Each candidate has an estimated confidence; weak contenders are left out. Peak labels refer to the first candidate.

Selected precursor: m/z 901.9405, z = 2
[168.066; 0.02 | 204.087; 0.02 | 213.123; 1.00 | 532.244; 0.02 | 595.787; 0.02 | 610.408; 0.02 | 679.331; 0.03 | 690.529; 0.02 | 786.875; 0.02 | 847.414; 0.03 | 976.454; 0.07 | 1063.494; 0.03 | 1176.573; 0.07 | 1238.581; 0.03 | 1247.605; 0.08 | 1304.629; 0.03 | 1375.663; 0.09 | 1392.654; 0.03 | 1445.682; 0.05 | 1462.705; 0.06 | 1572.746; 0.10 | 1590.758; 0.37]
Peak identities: 213.123 y2, 847.414 b8, 976.454 b9, 1063.494 b10, 532.244 b10²⁺, 1176.573 b11, 1247.605 b12, 1304.629 b13, 1375.663 b14, 1462.705 b15, 1590.758 b16, 1238.581 y12-H2O, 679.331 b14-H2O²⁺, 1572.746 b16-H2O, 786.875 b16-H2O²⁺
Plausible peptides:
* PTGPPPYHESLAGASQPP	near certain
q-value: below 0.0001; Organism: Mus musculus

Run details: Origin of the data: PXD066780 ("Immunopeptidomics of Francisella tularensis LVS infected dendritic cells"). Note that the peptides were measured with no protease digestion. For these measurements the instrument was Q Exactive.